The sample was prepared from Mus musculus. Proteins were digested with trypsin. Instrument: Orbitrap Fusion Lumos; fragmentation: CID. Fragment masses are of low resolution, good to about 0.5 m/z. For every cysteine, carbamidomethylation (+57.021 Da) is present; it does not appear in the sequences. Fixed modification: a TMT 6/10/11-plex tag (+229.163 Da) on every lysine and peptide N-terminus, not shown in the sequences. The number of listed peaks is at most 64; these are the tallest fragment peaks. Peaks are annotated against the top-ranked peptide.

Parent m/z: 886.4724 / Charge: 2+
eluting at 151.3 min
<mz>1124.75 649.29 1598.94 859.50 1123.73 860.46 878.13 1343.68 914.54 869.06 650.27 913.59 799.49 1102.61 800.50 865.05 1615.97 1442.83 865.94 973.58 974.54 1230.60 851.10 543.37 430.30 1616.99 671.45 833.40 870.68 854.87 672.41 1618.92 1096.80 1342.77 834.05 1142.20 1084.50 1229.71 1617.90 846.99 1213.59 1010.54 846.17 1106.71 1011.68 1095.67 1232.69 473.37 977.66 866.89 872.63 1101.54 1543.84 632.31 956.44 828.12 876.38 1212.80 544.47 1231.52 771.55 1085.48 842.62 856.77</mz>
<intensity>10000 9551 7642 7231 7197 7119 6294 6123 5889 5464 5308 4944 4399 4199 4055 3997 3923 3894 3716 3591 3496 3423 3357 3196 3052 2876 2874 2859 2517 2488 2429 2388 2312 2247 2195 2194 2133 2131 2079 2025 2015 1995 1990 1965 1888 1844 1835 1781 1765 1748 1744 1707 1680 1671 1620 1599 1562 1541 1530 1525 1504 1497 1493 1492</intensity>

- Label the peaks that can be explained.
  430.30 → b2
543.37 → b3
544.47 → b3 13C
632.31 → y5-NH3
649.29 → y5
650.27 → y5 13C
671.45 → b4
771.55 → a5
799.49 → b5
859.50 → y7
913.59 → b6
956.44 → y8-NH3
973.58 → y8
1010.54 → b7
1084.50 → y9-NH3
1085.48 → y9-NH3 13C
1095.67 → a8
1101.54 → y9
1106.71 → b8-NH3
1123.73 → b8
1229.71 → y10
1342.77 → y11

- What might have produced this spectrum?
  TVLQQNPIPMMDR (99%)

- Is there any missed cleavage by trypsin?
  Missed cleavages: none.